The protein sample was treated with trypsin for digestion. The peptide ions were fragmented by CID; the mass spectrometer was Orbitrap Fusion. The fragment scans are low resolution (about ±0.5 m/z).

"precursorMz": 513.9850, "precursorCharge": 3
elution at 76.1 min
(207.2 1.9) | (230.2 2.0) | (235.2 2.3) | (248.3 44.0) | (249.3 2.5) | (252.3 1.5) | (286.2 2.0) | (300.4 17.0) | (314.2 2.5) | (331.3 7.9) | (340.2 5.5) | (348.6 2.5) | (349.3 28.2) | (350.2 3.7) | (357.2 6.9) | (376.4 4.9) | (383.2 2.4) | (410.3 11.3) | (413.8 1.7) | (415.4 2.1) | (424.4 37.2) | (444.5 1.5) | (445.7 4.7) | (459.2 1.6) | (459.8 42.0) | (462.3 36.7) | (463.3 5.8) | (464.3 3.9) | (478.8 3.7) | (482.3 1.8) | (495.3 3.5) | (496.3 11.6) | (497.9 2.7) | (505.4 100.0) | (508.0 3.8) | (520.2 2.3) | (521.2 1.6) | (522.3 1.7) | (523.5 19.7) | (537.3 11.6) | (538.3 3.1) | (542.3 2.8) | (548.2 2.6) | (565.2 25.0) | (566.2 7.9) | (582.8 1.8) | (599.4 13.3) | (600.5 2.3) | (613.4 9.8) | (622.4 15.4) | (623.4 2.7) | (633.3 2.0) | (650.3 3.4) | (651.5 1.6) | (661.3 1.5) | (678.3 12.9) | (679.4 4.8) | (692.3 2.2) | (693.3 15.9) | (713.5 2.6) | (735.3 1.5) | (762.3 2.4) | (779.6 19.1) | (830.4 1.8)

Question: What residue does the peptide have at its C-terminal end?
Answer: The residue is lysine (K).

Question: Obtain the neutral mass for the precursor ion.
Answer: It comes to 1538.933 Da, via (m/z − 1.00728) × 3.

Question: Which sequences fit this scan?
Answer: [TMT6plex]-VVNAPHAVFK[TMT6plex]
Probability: 98%

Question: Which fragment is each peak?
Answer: 376.4 [y1], 523.5 [y2], 622.4 [y3], 693.3 [y4], 542.3 [b3], 613.4 [b4], 424.4 [b6(2+)], 459.8 [b7(2+)], 505.4 [y2-H2O], 410.3 [b2-H2O], 623.4 [y3 iso1]